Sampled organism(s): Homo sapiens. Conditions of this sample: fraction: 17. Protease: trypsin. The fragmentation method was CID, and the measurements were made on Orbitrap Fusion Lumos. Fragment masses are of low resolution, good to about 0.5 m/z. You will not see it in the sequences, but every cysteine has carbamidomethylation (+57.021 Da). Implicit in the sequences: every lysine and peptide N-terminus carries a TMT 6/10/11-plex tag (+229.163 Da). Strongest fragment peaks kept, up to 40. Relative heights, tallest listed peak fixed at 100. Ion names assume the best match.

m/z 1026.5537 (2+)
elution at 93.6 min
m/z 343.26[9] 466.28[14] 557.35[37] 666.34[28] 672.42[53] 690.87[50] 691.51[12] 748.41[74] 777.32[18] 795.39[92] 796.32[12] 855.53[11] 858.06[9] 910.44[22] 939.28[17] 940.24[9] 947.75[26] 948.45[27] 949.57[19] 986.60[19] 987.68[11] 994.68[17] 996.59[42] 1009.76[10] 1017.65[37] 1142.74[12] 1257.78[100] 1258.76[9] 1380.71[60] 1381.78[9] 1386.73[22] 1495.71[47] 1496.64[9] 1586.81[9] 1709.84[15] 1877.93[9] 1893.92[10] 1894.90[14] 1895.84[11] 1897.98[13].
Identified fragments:
466.28,y3 +QYR
666.34,y5 +AE
795.39,y6 +E
910.44,y7 +D
1380.71,y9 +LK
690.87,y9++
1495.71,y10 +D
748.41,y10++
1709.84,y12 +VD
855.53,y12++
343.26,b1 +I
557.35,b3 +VD
672.42,b4 +D
1142.74,b6 +LK
1257.78,b7 +D
1386.73,b8 +E
1586.81,b10 +AE
858.06,b11++ +Q
1877.93,b12 +Y
777.32,y6-H2O
1017.65,parent-H2O++
796.32,y6 M+1
1258.76,b7 M+1
1381.78,y9 M+1
1496.64,y10 M+1
ID: IVDDLKDEAEQYR [99%]
Chemical formula: C84[13C]8H148N20[15N]2O30; Calculated mass: 2051.0941 Da; Precursor error: -0.6 ppm; Cleavages seen: 9 of 12; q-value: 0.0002; Protein's organism: Homo sapiens; Observed mass: 2051.093 Da